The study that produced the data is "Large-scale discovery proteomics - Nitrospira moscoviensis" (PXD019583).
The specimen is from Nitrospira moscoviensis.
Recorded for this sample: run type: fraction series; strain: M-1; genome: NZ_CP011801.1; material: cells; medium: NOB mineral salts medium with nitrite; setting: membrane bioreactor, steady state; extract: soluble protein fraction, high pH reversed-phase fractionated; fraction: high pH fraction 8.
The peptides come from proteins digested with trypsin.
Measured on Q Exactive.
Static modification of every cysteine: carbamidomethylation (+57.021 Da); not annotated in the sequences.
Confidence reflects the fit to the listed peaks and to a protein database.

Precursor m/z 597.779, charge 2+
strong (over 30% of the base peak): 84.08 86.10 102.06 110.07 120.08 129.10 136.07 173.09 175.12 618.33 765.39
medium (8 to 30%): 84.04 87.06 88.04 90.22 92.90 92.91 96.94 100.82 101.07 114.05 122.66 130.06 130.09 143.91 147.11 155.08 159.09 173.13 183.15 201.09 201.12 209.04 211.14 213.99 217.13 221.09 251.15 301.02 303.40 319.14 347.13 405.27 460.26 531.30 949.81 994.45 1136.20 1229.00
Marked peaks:
175.12,y1 +R
460.26,y3 +WV
531.30,y4 +A
618.33,y5 +S
765.39,y6 +F
201.09,b2 +AE
173.09,a2
84.04,imm E-H2O
87.06,imm N
88.04,imm D
102.06,imm E
120.08,imm F
159.09,imm W
ID: AENDFSAWVR
Estimated confidence: 99%
Mods: none; Theoretical neutral mass: 1193.5465 Da; Share of listed intensity explained: 39%; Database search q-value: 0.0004; Species: Nitrospira moscoviensis; Order not shown by the fragments: A1-E2, N3-D4, W8-V9